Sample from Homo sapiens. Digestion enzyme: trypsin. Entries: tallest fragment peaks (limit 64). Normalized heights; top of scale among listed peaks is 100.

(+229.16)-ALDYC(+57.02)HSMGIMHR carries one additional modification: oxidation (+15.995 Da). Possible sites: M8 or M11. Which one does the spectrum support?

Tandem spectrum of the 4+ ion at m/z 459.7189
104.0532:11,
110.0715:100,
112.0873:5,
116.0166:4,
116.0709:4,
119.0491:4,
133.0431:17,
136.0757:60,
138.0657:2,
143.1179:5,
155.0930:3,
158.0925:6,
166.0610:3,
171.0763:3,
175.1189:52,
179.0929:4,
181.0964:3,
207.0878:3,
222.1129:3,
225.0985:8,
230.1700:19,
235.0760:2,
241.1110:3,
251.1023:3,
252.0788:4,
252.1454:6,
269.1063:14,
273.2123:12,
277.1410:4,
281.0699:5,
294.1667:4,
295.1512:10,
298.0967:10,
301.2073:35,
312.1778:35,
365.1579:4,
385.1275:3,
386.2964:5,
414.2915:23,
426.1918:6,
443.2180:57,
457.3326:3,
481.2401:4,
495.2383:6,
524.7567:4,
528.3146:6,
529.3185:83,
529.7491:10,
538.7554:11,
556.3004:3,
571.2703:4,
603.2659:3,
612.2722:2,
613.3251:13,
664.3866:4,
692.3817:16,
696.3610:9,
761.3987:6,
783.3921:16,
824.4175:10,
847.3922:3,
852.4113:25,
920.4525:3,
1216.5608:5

ion(s): y3 2+ at 222.1129, y3 at 443.2180 and y5 at 613.3251 | fits: M8 | does not fit: M11. The site is M8: (+229.16)-ALDYC(+57.02)HSM(+15.99)GIMHR.

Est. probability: 0.99
Peak annotations: M immonium 104.0532, H immonium 110.0715, R-NH3 immonium 112.0873, C(cam) immonium 133.0431, Y immonium 136.0757, y1-NH3 158.0925, y1 175.1189, internal HS-H2O 207.0878, y3 2+ 222.1129, internal HS 225.0985, whole tag 230.1700, internal SM(+15.99) 235.0760, internal MH-CO 241.1110, internal MH 269.1063, a1 273.2123, y2-H2O 294.1667, y2-NH3 295.1512, internal C(+57.02)H 298.0967, b1 301.2073, y2 312.1778, internal C(+57.02)HS 385.1275, a2 386.2964, b2 414.2915, y3-NH3 426.1918, y3 443.2180, b6 2+ 495.2383, b3 529.3185, b7-H2O 2+ 529.7491, b7 2+ 538.7554, y4 556.3004, b8-H2O 2+ 603.2659, b8 2+ 612.2722, y5 613.3251, a4 664.3866, b4 692.3817, y6-CH4SO 696.3610, y7-CH4SO 783.3921, a5 824.4175, y7 847.3922, b5 852.4113, y8-CH4SO 920.4525, b9-CH4SO 1216.5608